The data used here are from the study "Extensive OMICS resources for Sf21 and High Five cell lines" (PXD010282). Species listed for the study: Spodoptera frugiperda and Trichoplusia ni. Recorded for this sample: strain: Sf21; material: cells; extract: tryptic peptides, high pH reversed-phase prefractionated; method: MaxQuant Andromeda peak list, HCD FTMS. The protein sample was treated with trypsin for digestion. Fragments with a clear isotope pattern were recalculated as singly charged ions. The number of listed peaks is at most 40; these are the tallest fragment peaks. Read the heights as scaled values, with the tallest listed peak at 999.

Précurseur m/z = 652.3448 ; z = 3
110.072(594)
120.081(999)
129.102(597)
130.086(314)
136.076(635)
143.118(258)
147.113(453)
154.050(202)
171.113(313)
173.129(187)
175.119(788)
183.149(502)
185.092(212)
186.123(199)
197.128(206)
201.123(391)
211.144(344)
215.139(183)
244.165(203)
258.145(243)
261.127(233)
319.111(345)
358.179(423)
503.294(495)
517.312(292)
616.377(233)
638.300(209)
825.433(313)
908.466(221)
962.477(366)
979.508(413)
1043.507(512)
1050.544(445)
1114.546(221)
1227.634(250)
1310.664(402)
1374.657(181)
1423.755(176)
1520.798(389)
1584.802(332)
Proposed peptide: LGISPLM(+15.99)LAAM(+15.99)NGHTAAVR [confident]
Calculated monoisotopic mass: 1954.0128 Da; Error: -0.1 ppm; Bonds covered: 9 of 18
Annotated peaks: y1 175.12 | Imm-H 110.07 | y10 1043.51 | y11-CH4SO 1050.54 | PLM(+15.99) internal 358.18 | y10-CH4SO 979.51 | y13-CH4SO 1310.66 | y15-CH4SO 1520.80 | y15 1584.80 | b2 171.11 | y8 825.43 | y5 517.31 | a2 143.12 | y12 1227.63 | GIS internal 258.15 | y9-CH4SO 908.47 | y11 1114.55 | y13 1374.66 | y14-CH4SO 1423.76